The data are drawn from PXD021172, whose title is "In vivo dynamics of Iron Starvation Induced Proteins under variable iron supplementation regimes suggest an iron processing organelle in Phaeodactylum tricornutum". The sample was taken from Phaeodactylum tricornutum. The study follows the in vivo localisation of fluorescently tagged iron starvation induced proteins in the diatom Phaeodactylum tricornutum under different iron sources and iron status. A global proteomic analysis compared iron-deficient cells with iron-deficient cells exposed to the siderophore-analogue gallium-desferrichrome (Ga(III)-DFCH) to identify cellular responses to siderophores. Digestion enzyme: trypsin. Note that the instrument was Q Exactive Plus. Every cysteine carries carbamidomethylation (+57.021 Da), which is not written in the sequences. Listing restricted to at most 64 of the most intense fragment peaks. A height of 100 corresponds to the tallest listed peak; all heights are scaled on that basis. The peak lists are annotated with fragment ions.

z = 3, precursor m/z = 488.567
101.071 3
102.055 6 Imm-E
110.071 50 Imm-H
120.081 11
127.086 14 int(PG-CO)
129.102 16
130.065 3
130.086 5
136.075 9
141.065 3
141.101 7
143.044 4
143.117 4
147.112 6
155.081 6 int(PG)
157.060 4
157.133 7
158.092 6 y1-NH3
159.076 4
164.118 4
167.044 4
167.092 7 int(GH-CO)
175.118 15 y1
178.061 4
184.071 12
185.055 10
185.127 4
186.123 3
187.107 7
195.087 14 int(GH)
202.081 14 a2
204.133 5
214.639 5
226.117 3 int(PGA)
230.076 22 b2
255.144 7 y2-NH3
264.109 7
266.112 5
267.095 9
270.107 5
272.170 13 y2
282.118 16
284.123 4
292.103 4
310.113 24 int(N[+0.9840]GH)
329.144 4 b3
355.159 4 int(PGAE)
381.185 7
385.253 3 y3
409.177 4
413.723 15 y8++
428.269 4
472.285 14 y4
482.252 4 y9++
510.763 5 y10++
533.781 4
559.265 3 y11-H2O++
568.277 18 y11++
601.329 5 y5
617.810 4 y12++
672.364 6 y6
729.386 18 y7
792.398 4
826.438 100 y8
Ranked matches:
1) NDVN[+0.9840]GHPGAESLPR (99%)
Mods: deamidation on N4 | Monoisotopic mass: 1462.6801 Da | Share of listed intensity explained: 65% | Cleavages seen: 12 of 13 | Protein match: Coatomer subunit alpha (PHATRDRAFT_21929, B7G4Z7) | Position in protein: 1034-1047 | Neutral mass: 1462.679 Da | Residues the ladder does not order: N1-D2